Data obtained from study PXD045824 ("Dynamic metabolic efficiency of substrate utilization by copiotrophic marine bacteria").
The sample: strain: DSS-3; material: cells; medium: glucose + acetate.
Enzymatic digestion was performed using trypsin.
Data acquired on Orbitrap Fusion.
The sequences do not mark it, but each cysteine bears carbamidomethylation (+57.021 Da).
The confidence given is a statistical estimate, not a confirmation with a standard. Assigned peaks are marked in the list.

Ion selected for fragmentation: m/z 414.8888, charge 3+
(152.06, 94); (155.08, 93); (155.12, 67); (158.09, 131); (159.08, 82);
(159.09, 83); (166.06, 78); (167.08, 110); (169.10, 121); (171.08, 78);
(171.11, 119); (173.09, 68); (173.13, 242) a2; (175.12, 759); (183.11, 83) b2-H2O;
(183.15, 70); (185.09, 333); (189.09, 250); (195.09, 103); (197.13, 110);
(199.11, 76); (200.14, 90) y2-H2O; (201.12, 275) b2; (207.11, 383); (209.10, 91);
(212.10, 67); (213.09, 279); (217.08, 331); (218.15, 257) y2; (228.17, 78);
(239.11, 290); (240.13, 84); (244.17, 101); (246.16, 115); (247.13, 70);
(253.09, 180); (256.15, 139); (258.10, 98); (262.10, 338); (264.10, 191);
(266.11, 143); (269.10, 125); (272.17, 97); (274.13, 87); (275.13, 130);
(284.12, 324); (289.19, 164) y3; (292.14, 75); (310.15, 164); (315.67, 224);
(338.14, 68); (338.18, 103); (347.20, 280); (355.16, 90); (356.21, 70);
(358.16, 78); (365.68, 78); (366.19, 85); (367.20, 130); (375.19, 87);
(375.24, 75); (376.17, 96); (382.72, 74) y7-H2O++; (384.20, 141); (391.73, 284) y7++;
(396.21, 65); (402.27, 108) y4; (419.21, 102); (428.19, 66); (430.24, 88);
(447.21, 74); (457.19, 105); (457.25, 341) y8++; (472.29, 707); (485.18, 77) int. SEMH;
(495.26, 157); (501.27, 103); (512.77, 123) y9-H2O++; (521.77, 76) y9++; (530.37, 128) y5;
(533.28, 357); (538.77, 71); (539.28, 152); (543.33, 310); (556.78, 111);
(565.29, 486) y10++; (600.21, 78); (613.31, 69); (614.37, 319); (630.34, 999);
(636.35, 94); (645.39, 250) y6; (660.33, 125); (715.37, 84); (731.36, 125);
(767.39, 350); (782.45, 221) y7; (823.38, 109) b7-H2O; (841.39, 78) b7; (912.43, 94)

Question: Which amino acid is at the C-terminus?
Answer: Lysine (K)

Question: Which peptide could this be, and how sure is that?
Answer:
#1 LSEMHDKLAAK: secure, 99%